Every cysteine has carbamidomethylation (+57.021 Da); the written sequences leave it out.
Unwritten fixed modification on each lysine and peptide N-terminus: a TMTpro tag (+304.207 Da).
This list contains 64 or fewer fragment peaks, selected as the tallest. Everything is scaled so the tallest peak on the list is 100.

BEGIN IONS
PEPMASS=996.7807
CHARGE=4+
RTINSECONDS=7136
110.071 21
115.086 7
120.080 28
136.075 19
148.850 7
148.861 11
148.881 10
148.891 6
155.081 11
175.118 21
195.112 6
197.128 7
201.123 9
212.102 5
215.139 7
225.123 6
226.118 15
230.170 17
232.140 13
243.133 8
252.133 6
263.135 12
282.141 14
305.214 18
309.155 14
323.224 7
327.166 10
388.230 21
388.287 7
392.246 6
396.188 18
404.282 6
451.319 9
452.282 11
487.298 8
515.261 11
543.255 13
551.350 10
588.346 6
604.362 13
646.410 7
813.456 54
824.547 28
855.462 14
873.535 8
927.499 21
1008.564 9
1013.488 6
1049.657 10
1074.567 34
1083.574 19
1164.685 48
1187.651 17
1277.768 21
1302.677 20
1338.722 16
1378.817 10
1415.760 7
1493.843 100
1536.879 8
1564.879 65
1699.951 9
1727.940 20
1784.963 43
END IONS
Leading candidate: SKPQDLTDAYGPPSNFLEIDIFNPQTVGVGR, probability 99%
Calculated mass: 3983.0926 Da
Mass error: +0.3 ppm
Matched intensity: 77%
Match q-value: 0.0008
Source protein: Sorting nexin-12 (Snx12, O70493)
Residues: 14-44
Taxon: Mus musculus
Measured neutral mass: 3983.094 Da
Termini: one end was not made by the enzyme
Residues whose order the peaks leave open: P3-Q4, P12-E18, P24-Q25, G28-V29
Peak labels: {"F immonium": 120.08, "Y immonium": 136.08, "internal GP": 155.08, "y1": 175.12, "internal PP": 195.11, "internal LT-H2O": 197.13, "internal TV": 201.12, "internal NP": 212.10, "internal LT": 215.14, "internal LE-H2O": 225.12, "internal PQ": 226.12, "y2": 232.14, "internal LE": 243.13, "internal GPP": 252.13, "intact tag": 305.21, "internal PQT-H2O": 309.16, "internal PQT": 327.17, "y4": 388.23, "b1": 392.25, "internal PPSN": 396.19, "y5": 487.30, "internal PPSNF": 543.26, "y6": 588.35, "y8": 813.46, "b2": 824.55, "b10-H2O++": 855.46, "y9": 927.50, "b4": 1049.66, "y10": 1074.57, "b5": 1164.69, "y11": 1187.65, "b6": 1277.77, "y12": 1302.68, "b7": 1378.82, "y13": 1415.76, "b8": 1493.84, "a9": 1536.88, "b9": 1564.88, "a10": 1699.95, "b10": 1727.94, "b11": 1784.96}

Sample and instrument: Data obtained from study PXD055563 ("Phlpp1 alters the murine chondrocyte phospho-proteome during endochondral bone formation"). The sample was sourced from Mus musculus. Conditions of this sample: material: chondrocytes; extract: total protein (unenriched); fraction: 10. Protease for the digest: trypsin. The peptides were measured on Orbitrap Fusion Lumos.